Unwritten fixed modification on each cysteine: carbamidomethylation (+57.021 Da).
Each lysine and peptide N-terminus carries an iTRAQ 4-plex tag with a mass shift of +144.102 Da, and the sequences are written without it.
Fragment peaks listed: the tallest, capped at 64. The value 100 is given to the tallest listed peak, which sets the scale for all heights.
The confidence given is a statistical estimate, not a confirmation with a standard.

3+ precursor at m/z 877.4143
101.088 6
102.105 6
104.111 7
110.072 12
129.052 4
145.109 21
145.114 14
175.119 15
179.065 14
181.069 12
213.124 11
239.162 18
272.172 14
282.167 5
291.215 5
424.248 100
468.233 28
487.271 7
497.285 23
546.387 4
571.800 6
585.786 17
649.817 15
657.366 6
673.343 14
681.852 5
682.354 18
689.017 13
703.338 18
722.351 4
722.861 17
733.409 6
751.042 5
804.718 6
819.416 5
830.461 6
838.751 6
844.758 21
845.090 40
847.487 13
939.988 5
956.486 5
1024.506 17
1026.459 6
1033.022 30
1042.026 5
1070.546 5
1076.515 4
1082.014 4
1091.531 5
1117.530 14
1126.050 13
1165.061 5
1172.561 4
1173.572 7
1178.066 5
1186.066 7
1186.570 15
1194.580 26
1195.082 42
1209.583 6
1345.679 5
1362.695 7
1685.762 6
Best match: HADGEKEDQFNGS(ph)PPRPQPR
How sure: 0.99
Theoretical neutral mass: 2629.2278 Da; Matched intensity: 51%; Bond coverage: 8 of 19; Protein: Protein virilizer homolog (Virma, A2AIV2); Protein positions: 161-180; Residues the ladder does not order: A2-D3, G4-D8, F10-S13, P14-R16, P17-Q18
Matched peaks: 110.072 H immonium | 145.109 cleaved tag | 175.119 y1 | 272.172 y2 | 282.167 b1 | 424.248 y7²⁺ | 468.233 b3 | 487.271 y9-H3PO4²⁺ | 497.285 y4 | 585.786 b8²⁺ | 649.817 b9²⁺ | 681.852 y12-H3PO4²⁺ | 733.409 y6-NH3 | 830.461 y7-NH3 | 844.758 parent-H3PO4³⁺ | 845.090 parent-H3PO4³⁺ iso1 | 847.487 y7 | 939.988 y15-H3PO4²⁺ | 1033.022 y17-H3PO4²⁺ | 1082.014 y17²⁺ | 1126.050 y19-H3PO4²⁺ | 1362.695 y12-H3PO4 | 1685.762 b13-H3PO4

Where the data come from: The origin of the sample is Mus musculus. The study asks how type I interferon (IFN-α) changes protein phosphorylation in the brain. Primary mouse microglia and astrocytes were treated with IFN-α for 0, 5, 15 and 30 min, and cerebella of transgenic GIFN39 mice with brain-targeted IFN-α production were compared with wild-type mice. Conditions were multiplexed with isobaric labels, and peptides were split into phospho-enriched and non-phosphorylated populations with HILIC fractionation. Conditions of this sample: material: primary astrocytes; extract: singly phosphorylated peptides; fraction: 2. Protein cleavage by trypsin. The data come from Q Exactive.